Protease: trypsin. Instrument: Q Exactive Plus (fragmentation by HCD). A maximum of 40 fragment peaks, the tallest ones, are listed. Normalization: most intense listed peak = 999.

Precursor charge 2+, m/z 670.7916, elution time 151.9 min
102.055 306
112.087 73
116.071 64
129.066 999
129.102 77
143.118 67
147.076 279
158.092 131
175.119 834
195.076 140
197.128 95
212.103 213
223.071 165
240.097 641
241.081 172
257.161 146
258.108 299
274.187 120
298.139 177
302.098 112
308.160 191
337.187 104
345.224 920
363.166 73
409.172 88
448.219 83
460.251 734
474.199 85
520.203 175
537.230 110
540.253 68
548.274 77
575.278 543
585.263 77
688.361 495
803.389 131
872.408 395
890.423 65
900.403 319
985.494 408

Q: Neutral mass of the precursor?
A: The value is 1339.569 Da, the product of (m/z − 1.00728) and 2.

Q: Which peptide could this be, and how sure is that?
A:
- EQIS[Phospho]DIDDAVR [high]

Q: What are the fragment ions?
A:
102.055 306 a1
112.087 73 immonium R-NH3
116.071 64 unknown
129.066 999 unknown
129.102 77 unknown
143.118 67 unknown
147.076 279 unknown
158.092 131 y1-NH3
175.119 834 y1
195.076 140 unknown
197.128 95 unknown
212.103 213 unknown
223.071 165 unknown
240.097 641 b2-H2O
241.081 172 b2-NH3
257.161 146 y2-NH3
258.108 299 b2
274.187 120 y2
298.139 177 unknown
302.098 112 internal-DDA
308.160 191 unknown
337.187 104 unknown
345.224 920 y3
363.166 73 unknown
409.172 88 unknown
448.219 83 unknown
460.251 734 y4
474.199 85 unknown
520.203 175 unknown
537.230 110 unknown
540.253 68 unknown
548.274 77 unknown
575.278 543 y5
585.263 77 unknown
688.361 495 y6
803.389 131 y7
872.408 395 y8-H3PO4
890.423 65 unknown
900.403 319 unknown
985.494 408 y9-H3PO4